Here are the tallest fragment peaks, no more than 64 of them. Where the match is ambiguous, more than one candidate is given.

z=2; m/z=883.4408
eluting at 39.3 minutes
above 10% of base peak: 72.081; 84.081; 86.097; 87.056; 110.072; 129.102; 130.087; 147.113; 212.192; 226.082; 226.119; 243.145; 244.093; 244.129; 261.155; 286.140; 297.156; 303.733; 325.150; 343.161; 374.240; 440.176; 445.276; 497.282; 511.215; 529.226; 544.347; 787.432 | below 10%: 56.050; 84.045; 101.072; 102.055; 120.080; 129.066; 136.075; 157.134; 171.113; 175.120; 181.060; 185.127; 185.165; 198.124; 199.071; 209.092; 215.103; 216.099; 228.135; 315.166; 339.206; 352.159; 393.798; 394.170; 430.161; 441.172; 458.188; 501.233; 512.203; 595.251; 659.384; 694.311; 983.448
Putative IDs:
* ENVDAVDHVGADVALNK, probability 99%
Modified residues: none
Monoisotopic mass: 1764.8642 Da
Error: +1.6 ppm
Bond coverage: 10 of 16
Ion assignments: {"y1": 147.113, "y2": 261.155, "y3": 374.240, "y4": 445.276, "y5": 544.347, "y8": 787.432, "b2": 244.093, "b3": 343.161, "b4": 458.188, "b5": 529.226, "y1-H2O": 129.102, "y1-NH3": 130.087, "y2-H2O": 243.145, "y2-NH3": 244.129, "b2-H2O": 226.082, "b3-H2O": 325.150, "b4-H2O": 440.176, "b5-H2O": 511.215, "b5-NH3": 512.203, "a1": 102.055, "a2": 216.099, "a3": 315.166, "a5": 501.233, "int(GA-CO)": 101.072, "int(GA)": 129.066, "int(AL-CO)": 157.134, "int(AV)": 171.113, "int(AL)": 185.127, "int(VD)": 215.103, "int(LN)": 228.135, "int(VDA)": 286.140, "int(VDH)": 352.159, "immonium V": 72.081, "immonium E-H2O": 84.045, "immonium K-NH3": 84.081, "immonium L/I": 86.097, "immonium N": 87.056, "immonium H": 110.072}

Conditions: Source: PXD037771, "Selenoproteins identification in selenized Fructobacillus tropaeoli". The sample was taken from Fructobacillus tropaeoli. Conditions of this sample: strain: CRL 2034; material: cell-free extract; medium: MRSf; time: 24 h growth; extract: size-exclusion chromatography selenium peak fraction, trypsin digest. enzyme=trypsin. Run on Q Exactive HF, fragmented with HCD.